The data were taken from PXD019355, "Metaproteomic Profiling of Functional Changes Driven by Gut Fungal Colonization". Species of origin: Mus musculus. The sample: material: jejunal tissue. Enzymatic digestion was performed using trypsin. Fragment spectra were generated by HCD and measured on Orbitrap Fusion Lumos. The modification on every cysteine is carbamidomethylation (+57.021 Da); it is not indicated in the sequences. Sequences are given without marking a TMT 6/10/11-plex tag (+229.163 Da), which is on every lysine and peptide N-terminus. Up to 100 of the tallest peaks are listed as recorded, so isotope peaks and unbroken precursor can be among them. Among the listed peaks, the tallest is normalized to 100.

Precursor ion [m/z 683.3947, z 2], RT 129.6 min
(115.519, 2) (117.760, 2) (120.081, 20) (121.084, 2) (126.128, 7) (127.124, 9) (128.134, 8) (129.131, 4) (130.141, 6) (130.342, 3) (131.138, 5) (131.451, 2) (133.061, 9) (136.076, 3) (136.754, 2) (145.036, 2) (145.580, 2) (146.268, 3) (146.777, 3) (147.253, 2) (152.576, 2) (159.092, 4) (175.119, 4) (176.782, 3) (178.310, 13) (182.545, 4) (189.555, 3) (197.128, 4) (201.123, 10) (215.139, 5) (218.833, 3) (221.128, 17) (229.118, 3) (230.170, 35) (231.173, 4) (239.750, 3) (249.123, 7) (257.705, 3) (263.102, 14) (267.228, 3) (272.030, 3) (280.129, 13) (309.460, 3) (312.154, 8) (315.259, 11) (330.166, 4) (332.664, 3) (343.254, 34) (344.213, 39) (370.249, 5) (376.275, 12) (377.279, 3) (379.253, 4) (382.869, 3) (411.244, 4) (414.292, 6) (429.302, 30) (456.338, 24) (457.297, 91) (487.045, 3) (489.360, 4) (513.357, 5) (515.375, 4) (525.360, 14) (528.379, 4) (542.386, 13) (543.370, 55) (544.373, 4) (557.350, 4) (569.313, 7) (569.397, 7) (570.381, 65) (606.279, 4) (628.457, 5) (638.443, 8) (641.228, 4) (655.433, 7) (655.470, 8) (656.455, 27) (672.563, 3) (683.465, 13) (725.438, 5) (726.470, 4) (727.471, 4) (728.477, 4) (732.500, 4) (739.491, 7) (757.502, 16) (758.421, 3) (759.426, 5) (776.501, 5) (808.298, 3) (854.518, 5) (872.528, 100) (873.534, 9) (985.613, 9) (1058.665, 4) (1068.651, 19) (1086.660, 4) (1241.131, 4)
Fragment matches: 133.061 y1 +N; 280.129 y2 +F; 343.254 b1 +I; 456.338 b2 +L; 543.370 b3 +S; 656.455 b4 +I; 757.502 b5 +T; 872.528 b6 +D; 985.613 b7 +L; 1086.660 b8 +T; 263.102 y2-NH3; 525.360 b3-H2O; 638.443 b4-H2O; 739.491 b5-H2O; 854.518 b6-H2O; 1068.651 b8-H2O; 315.259 a1; 515.375 a3; 628.457 a4; 1058.665 a8; 197.128 internal IT-H2O; 201.123 internal LS; 215.139 internal IT; 221.128 internal TF-CO; 229.118 internal DL; 249.123 internal TF; 312.154 internal ITD-H2O; 330.166 internal ITD; 120.081 immonium F; 230.170 cleaved tag; 126.128 reporter; 127.124 reporter; 128.134 reporter; 129.131 reporter; 130.141 reporter; 131.138 reporter; 121.084 immonium F isotope; 231.173 cleaved tag isotope; 544.373 b3 isotope; 873.534 b6 isotope
Top candidate: ILSITDLTFN - confident
Elemental formula: C60[13C]4H105N12[15N]O19; Monoisotopic mass: 1364.7754 Da; Share of listed intensity explained: 54%; Organism: Mus musculus; Order taken from the database: none